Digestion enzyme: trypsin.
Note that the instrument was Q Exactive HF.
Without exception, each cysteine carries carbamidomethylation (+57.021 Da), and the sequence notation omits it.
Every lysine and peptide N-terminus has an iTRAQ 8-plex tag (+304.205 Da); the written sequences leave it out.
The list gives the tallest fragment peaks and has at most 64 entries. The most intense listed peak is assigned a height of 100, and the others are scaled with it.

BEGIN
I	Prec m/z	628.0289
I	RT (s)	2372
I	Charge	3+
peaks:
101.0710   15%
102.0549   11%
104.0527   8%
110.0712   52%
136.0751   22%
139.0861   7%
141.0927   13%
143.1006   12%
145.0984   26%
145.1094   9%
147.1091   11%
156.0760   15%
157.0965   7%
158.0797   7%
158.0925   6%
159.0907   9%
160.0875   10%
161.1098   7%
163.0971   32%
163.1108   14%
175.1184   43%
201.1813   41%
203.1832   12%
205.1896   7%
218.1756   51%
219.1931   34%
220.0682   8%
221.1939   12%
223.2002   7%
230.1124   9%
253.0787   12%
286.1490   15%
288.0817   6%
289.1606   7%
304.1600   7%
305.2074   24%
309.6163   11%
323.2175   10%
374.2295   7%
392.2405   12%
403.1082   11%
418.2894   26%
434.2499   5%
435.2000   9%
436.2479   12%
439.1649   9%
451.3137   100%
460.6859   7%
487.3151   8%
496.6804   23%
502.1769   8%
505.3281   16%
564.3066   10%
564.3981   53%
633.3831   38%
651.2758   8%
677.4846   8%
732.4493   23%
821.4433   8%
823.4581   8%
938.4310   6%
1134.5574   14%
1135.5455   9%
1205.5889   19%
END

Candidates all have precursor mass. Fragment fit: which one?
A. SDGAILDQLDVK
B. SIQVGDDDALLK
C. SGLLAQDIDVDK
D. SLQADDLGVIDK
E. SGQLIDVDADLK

B
b and y ions matched in the spectrum: 2 for A, 9 for B, 2 for C, 4 for D and 3 for E.

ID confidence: 99%
Peak assignments:
101.0710 immonium Q
288.0817 internal-GDD
392.2405 b1
403.1082 internal-GDDD
451.3137 y1
487.3151 b2-H2O
505.3281 b2
564.3981 y2
633.3831 b3
677.4846 y3
732.4493 b4
1134.5574 b8
1205.5889 b9